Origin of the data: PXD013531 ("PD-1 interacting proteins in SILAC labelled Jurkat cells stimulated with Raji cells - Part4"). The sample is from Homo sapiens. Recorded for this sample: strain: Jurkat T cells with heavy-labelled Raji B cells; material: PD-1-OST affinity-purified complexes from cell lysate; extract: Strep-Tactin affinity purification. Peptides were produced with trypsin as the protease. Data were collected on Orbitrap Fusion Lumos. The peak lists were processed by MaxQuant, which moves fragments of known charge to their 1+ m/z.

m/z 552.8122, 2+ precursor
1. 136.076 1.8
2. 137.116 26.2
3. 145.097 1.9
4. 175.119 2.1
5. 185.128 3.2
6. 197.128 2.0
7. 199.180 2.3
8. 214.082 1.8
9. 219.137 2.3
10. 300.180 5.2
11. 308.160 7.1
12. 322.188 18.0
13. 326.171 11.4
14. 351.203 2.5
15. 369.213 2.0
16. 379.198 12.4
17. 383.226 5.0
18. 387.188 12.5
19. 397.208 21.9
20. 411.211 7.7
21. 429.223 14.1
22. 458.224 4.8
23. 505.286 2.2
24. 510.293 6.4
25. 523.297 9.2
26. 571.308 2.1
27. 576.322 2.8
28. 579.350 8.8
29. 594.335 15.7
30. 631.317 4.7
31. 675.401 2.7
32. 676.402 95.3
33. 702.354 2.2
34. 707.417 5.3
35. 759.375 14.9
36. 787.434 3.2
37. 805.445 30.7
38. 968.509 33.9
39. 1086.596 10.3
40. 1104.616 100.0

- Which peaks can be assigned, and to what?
  y1 +R[Label:13C(6)15N(4)] 185.128; y3 +PT 383.226; y5 +PV 579.350; y6 +P 676.402; y7 +E 805.445; y8 +Y 968.509; b2 +K[Label:13C(6)15N(2)]Y 300.180; b3 +E 429.223; y7-H2O 787.434; b3-H2O 411.211; p 1104.616; int. PV 197.128; Imm-Y 136.076

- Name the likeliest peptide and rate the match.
  * K[Label:13C(6)15N(2)]YEPPVPTR[Label:13C(6)15N(4)] - 99%

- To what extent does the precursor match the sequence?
  The calculated m/z equals 552.8120; accordingly, the error equals +0.4 ppm.